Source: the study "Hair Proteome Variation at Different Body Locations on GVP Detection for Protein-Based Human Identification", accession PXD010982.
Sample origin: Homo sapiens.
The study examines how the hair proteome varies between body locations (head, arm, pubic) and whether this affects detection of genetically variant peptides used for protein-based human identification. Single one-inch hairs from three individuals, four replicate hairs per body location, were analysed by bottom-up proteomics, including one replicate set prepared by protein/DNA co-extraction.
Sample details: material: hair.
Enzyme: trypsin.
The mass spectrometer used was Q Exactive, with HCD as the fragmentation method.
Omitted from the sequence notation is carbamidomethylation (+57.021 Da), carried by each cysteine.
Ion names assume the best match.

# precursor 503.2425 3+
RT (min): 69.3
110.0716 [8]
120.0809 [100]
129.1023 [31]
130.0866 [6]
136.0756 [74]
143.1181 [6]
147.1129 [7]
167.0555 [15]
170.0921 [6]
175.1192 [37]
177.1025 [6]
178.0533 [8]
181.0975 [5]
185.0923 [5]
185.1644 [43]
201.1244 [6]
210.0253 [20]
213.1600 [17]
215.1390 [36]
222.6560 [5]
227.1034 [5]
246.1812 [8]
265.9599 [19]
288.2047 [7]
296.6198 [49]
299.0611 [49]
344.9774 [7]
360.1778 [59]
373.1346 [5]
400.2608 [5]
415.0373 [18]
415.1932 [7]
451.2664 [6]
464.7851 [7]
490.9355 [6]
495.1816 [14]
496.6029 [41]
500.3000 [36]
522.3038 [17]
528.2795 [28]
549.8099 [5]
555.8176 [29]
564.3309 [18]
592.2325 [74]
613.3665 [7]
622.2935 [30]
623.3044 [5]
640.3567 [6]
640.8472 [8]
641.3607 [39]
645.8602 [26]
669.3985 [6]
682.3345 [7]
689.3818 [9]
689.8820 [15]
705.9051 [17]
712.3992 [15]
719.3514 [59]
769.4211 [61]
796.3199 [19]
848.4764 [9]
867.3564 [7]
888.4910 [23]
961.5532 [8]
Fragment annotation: 120.0809 [imm(F)], 592.2325 [y4], 769.4211 [b7], 296.6198 [y4^2], 641.3607 [b5], 175.1192 [y1], 528.2795 [b4], 796.3199 [y6], 712.3992 [b6], 495.1816 [y3], 613.3665 [a5], 415.1932 [b3], 867.3564 [y7]
Best match: REEILAGFPCCR [99%]
Modified residues: only the fixed ones
Formula: C63H102N20O19S2
Theoretical neutral mass: 1506.7072 Da
Mass error: -1.0 ppm
Matched intensity: 34%
Cleavages seen: 8 of 11
From protein: Calcium homeostasis modulator protein 4 (CALHM4, Q5JW98)
Precursor neutral mass: 1506.706 Da